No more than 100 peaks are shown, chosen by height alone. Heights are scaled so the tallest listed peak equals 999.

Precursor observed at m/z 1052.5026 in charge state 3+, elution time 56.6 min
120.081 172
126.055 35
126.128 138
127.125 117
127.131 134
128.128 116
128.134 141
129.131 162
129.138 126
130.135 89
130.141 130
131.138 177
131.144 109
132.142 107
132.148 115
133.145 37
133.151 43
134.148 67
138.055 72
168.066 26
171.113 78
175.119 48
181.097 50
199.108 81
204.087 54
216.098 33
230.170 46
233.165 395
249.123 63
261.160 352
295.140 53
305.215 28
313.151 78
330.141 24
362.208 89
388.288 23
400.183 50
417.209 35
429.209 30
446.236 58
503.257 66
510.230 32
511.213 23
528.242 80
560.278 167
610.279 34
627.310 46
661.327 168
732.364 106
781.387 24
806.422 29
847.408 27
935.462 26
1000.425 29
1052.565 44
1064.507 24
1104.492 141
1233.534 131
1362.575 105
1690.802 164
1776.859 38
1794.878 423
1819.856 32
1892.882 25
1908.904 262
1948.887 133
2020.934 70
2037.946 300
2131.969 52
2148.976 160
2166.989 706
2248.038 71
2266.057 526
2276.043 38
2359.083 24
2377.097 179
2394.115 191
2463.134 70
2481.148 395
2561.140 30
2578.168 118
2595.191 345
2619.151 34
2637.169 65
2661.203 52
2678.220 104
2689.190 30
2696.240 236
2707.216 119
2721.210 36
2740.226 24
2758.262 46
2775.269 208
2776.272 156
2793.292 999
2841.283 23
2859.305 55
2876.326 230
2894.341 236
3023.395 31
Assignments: 175.119 = y_1; 446.236 = y_4; 503.257 = y_5; 560.278 = y_6; 661.327 = y_7; 732.364 = y_8; 1104.492 = y_11; 1233.534 = y_12; 1362.575 = y_13; 1794.878 = y_14; 261.160 = b_2; 362.208 = b_3; 2894.341 = b_24; 429.209 = y_4-NH3; 1776.859 = y_14-H2O; 1892.882 = y_15-NH3; 2020.934 = y_16-H2O; 2377.097 = y_19-H2O; 2876.326 = b_24-H2O; 233.165 = a_2; 216.098 = int(TGG); 295.140 = int(PTN-H2O); 313.151 = int(PTN); 330.141 = int(NSQ); 400.183 = int(PTNS); 528.242 = int(PTNSQ); 627.310 = int(PTNSQV); 806.422 = int(EEDK(tmtpro)); 120.081 = imm. F; 305.215 = cleaved tag; 126.128 = tag reporter; 127.125 = tag reporter; 127.131 = tag reporter; 128.128 = tag reporter; 128.134 = tag reporter; 129.131 = tag reporter; 129.138 = tag reporter; 130.135 = tag reporter; 130.141 = tag reporter; 131.138 = tag reporter; 131.144 = tag reporter; 132.142 = tag reporter; 132.148 = tag reporter; 133.145 = tag reporter; 133.151 = tag reporter; 134.148 = tag reporter
Proposed sequence: LFTPTNSQVEEDK(tmtpro)EEEENATGGPSSR
Est. probability: 99%
Formula: C125[13C]7H208N34[15N]2O53
Error: -0.1 ppm
Matched intensity: 45%
Cleavages seen: 13 of 25
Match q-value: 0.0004
Protein: Rab11 family-interacting protein 5 (Rab11fip5, A0A0G2K1W1)
Precursor neutral mass: 3154.486 Da
Stretches of unproven order: L1-F2, P4-D12, E16-N18, P23-S24

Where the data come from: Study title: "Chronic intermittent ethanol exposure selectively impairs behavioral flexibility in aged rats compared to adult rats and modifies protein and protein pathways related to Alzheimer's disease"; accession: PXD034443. Sample species: Rattus norvegicus. Recorded for this sample: material: hippocampus; time: young adult (8 weeks old at start); tmt mix: ethanol gavage and water gavage rats; fraction: 6. The protein sample was treated with trypsin for digestion. Instrument of acquisition: Q Exactive HF.